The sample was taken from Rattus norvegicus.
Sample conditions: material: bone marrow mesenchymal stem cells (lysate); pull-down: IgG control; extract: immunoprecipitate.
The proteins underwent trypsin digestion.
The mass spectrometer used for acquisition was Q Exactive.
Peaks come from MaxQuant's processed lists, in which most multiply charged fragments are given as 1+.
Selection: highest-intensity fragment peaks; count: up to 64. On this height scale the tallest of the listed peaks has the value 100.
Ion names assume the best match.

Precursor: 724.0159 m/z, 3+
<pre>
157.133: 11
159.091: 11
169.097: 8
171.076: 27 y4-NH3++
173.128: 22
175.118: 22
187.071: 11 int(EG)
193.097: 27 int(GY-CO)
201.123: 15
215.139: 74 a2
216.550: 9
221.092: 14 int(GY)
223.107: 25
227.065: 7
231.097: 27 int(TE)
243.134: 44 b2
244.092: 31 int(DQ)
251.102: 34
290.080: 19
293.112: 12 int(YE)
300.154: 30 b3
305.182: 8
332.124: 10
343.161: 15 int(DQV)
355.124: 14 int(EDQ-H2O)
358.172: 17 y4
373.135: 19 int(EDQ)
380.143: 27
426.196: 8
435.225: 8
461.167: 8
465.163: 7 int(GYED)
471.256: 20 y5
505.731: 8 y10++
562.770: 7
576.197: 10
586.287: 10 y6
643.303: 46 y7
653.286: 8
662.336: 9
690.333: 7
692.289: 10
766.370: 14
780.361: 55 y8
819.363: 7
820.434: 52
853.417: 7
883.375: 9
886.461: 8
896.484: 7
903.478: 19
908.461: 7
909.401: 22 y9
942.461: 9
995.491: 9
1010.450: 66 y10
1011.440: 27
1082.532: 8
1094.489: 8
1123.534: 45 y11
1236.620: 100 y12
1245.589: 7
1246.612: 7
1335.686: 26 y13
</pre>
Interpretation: IEGYEDQVLITEHGDLGN[Ammonia-loss]GK
Assignment confidence: likely
Measured neutral mass: 2169.026 Da